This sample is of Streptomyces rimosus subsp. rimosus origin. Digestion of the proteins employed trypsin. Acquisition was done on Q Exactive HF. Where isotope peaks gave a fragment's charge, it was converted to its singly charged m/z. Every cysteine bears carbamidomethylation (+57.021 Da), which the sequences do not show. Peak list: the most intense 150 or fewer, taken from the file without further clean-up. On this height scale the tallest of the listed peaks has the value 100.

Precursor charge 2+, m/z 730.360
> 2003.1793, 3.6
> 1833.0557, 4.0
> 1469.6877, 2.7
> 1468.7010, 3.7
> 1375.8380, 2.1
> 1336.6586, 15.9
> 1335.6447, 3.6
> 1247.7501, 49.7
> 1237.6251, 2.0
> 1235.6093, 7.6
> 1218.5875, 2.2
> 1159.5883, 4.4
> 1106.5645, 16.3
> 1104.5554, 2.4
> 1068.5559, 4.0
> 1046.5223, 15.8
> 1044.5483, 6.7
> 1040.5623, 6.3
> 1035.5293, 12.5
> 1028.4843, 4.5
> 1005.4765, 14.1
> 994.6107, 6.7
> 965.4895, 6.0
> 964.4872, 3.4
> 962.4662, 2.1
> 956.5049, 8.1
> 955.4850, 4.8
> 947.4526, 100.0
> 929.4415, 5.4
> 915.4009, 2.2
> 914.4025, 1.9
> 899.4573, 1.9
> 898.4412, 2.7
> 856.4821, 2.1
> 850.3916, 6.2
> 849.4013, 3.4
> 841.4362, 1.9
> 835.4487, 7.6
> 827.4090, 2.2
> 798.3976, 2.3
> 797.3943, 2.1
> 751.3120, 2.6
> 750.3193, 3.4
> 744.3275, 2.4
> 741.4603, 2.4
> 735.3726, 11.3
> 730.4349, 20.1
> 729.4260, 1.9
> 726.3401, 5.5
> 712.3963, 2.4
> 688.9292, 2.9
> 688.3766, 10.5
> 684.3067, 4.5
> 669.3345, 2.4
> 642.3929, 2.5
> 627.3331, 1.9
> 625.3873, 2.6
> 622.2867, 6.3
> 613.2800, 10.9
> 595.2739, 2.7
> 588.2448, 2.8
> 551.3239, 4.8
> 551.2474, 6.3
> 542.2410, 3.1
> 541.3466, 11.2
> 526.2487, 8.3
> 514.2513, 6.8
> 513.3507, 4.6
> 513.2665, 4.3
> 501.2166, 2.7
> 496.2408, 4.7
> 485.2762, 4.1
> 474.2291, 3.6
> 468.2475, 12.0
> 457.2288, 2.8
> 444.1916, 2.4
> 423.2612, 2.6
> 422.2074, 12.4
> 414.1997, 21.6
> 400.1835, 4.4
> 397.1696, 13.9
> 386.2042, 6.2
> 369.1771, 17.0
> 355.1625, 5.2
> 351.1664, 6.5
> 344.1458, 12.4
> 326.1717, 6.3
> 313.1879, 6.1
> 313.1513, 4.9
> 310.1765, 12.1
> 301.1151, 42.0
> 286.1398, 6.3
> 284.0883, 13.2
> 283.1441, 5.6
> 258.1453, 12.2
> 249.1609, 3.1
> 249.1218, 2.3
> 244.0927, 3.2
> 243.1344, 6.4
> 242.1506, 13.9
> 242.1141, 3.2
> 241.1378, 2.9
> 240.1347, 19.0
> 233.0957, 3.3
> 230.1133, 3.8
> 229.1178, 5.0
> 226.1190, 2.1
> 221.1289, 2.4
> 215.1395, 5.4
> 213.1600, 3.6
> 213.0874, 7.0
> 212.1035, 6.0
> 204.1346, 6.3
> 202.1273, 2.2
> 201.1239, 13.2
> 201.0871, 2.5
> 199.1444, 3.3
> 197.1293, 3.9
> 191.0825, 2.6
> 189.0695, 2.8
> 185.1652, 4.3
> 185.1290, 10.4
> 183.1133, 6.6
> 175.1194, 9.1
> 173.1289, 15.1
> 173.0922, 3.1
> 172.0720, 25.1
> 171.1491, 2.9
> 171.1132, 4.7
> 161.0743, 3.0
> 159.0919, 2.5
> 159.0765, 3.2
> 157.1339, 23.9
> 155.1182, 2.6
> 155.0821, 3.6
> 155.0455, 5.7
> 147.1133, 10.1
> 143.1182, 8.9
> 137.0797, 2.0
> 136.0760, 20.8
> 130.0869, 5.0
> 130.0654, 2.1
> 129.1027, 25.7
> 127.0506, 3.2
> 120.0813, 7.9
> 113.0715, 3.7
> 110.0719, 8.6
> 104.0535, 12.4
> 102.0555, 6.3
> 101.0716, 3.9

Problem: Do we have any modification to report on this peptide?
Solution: Negative.

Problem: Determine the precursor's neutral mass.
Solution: 1458.705 Da, i.e. (m/z − 1.00728) × 2.

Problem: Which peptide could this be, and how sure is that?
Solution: GNELVPDLAESMGK
How sure: near certain, 99%
Other possibilities: nothing close

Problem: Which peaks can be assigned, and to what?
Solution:
* 102.06 = E immonium
* 104.05 = M immonium
* 129.10 = y1-H2O
* 130.09 = y1-NH3
* 147.11 = y1
* 155.05 = b2-NH3
* 172.07 = b2
* 204.13 = y2
* 284.09 = b3-NH3
* 301.12 = b3
* 326.17 = internal PDL
* 386.20 = a4
* 397.17 = b4-NH3
* 414.20 = b4
* 422.21 = y4
* 474.23 = y9++
* 485.28 = a5
* 496.24 = b5-NH3
* 513.27 = b5
* 526.25 = internal PDLAE
* 551.25 = y5
* 613.28 = internal PDLAES
* 622.29 = y6
* 735.37 = y7
* 850.39 = y8
* 929.44 = y9-H2O
* 947.45 = y9
* 1046.52 = y10

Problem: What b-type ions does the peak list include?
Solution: b2, b3, b4 and b5.

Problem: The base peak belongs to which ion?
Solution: The peak at m/z 947.4526 belongs to y9, i.e. the last 9 residues (PDLAESMGK), charge 1+.

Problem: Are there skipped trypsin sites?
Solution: The peptide contains none.

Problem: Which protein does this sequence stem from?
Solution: D,D-dipeptide-binding periplasmic protein DdpA (ddpA1, A0ABY3YYQ5), residues 96 to 109.